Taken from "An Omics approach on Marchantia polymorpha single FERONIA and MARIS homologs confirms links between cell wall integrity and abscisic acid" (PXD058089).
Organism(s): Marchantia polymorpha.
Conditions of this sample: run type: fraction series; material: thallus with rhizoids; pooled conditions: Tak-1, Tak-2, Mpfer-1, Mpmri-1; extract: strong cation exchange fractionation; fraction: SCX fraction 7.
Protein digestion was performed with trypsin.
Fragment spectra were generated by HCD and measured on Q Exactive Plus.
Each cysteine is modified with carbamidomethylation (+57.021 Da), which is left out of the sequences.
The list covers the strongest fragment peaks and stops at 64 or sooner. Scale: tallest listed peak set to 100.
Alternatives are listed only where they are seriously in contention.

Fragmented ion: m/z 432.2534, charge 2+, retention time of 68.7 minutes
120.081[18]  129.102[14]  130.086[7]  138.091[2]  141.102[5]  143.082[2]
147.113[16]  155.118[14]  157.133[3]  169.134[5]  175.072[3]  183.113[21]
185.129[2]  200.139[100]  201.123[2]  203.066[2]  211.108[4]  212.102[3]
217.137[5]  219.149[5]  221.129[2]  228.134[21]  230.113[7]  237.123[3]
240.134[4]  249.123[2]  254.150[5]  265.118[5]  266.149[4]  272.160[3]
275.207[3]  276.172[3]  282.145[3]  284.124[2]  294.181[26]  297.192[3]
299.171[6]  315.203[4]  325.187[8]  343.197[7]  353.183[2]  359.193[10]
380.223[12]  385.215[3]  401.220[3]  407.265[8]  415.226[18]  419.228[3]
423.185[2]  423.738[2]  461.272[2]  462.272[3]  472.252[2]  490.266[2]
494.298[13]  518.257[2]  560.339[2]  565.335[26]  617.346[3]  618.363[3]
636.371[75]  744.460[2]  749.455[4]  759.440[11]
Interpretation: NLAASLFK (0.99)
PTMs: none; Molecular formula: C40H66N10O11; Precursor mass error: +1.1 ppm; Intensity explained: 72%; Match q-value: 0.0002; Measured neutral mass: 862.492 Da
Ion assignments:
| m/z | ion |
|---|---|
| 200.139 | a2 |
| 636.371 | y6 |
| 565.335 | y5 |
| 294.181 | y2 |
| 183.113 | internal SL-H2O |
| 228.134 | b2 |
| 120.081 | immonium F |
| 147.113 | y1 |
| 129.102 | y1-H2O |
| 494.298 | y4 |
| 407.265 | y3 |
| 130.086 | y1-NH3 |
| 230.113 | internal AAS |
| 343.197 | internal LAAS |
| 299.171 | b3 |
| 254.150 | internal ASL-H2O |
| 749.455 | y7 |
| 211.108 | b2-NH3 |
| 276.172 | y2-H2O |
| 272.160 | internal ASL |
| 282.145 | b3-NH3 |
| 212.102 | internal AAS-H2O |
| 618.363 | y6-H2O |
| 157.133 | internal LA-CO |
| 419.228 | internal ASLF |
| 201.123 | internal SL |
| 423.738 | precursor-NH3^2 |
| 353.183 | b4-NH3 |
| 185.129 | internal LA |
| 143.082 | internal AA |